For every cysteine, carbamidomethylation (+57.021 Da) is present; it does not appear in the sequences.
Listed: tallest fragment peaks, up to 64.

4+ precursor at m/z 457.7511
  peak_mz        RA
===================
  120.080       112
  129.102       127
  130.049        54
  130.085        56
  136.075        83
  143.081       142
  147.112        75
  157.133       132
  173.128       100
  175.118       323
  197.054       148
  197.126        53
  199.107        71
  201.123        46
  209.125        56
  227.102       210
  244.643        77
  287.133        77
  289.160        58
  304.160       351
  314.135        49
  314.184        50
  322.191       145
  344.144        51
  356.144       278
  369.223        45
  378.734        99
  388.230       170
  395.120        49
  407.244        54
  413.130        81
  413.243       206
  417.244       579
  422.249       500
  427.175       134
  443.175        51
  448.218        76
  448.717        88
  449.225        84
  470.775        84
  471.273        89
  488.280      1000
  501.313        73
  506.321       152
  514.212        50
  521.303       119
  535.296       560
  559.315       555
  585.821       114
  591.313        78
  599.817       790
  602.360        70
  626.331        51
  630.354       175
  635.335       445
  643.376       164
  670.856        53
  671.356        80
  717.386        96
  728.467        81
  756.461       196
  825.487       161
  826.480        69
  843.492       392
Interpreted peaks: 175.118 y1 +R; 304.160 y2 +E; 417.244 y3 +I; 209.125 y3++; 488.280 y4 +A; 244.643 y4++; 559.315 y5 +A; 630.354 y6 +A; 506.321 b4; 643.376 b5 +H; 322.191 b5++; 756.461 b6 +L; 378.734 b6++; 843.492 b7 +S; 422.249 b7++; 470.775 b8++ +P; 314.184 b8+++; 535.296 b9++ +E; 599.817 b10++ +E; 635.335 b11++ +A; 670.856 b12++ +A; 287.133 y2-NH3; 825.487 b7-H2O; 413.243 b7-H2O++; 626.331 b11-H2O++; 728.467 a6; 143.081 internal AA; 173.128 internal LS-CO; 199.107 internal PE-CO; 201.123 internal LS; 227.102 internal PE; 314.135 internal SPE; 356.144 internal PEE; 443.175 internal SPEE; 471.273 b8++ isotope; 671.356 b12++ isotope
Sequence: RHVIHLSPEEAAAIER
Assignment confidence: 99%
Monoisotopic mass: 1826.9751 Da; Share of listed intensity explained: 78%; Bonds covered: 12 of 15; Protein: UV excision repair protein RAD23 (rad-23, Q23451); Protein positions: 270-285; Order not fixed by the main ion series: R1-I4

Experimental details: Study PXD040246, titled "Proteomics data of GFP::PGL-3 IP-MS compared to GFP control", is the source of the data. Taxon: Caenorhabditis elegans. Immunoprecipitation-mass spectrometry was used to identify protein components of PGL granules in heat-stressed Caenorhabditis elegans embryos. GFP::PGL-3 was pulled down with GFP-Trap beads from extracts of embryos grown at 26 °C and compared with a GFP-only control pull-down. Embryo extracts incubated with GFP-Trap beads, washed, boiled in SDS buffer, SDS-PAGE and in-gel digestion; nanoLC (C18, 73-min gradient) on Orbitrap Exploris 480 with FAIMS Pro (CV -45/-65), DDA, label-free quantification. Experimental condition: material: embryos; treatment: heat stress (26 °C); extract: GFP-Trap immunoprecipitation. Protease: trypsin. Which instrument and fragmentation? Orbitrap Exploris 480 and HCD.